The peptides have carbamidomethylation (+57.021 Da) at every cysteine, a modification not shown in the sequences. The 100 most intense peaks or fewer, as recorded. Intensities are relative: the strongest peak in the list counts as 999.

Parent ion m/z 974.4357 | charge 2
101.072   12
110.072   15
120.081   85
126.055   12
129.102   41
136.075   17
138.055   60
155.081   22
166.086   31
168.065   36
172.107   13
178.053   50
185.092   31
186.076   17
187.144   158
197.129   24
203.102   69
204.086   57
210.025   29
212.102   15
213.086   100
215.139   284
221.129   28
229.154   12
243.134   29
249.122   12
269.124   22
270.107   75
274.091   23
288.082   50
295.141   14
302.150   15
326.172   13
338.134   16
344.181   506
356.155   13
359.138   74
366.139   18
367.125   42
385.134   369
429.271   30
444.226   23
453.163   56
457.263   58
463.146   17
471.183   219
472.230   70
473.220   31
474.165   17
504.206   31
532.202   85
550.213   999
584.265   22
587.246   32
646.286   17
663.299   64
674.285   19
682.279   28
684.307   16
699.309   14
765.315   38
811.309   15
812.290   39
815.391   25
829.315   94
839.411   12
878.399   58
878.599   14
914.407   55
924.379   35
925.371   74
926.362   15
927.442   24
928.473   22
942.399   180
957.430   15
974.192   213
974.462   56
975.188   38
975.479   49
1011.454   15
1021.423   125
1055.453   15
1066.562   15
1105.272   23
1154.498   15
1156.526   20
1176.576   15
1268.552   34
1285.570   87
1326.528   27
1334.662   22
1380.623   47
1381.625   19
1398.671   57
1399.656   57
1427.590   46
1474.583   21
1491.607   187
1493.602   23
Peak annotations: 550.213: y5 | 344.181: b3 | 385.134: int. PDGD | 215.139: b2 | 471.183: int. PGNSD | 1491.607: y14 | 187.144: a2 | 1021.423: y9 | 213.086: int. DP | 1285.570: b12 | 532.202: y5-H2O | 120.081: imm F | 270.107: int. PDG | 359.138: int. PNM(+15.99) | 663.299: y6 | 457.263: b4 | 453.163: y4 | 288.082: int. DGD | 924.379: y8 | 1268.552: b12-NH3 | 166.086: y1 | 185.092: int. DP-CO | 429.271: a4 | 243.134: int. LE | 197.129: b2-H2O | 927.442: b9 | 269.124: int. PGN | 155.081: int. PG | 1334.662: b13-CH4SO | 1474.583: y14-NH3 | 474.165: int. DPNM(+15.99) | 338.134: y3 | 957.430: y9-CH4SO | 212.102: int. PN | 356.155: int. PGNS | 326.172: b3-H2O
First choice: TLEIPGNSDPNM(+15.99)IPDGDF [high, 99%]
Modified residues: oxidation on M12
Mass error: +0.0 ppm
Intensity explained: 63%
Bond coverage: 10 of 17
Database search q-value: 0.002
Measured neutral mass: 1946.857 Da
Order not shown by the fragments: T1-L2, P5-D9, N11-M12, G16-D17

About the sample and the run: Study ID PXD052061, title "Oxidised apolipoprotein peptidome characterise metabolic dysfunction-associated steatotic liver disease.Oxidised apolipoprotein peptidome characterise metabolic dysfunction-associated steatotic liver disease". The analysed material came from Homo sapiens. Conditions of this sample: material: serum. Which protease was used? None; the peptides were measured undigested. Note that the instrument was Q Exactive.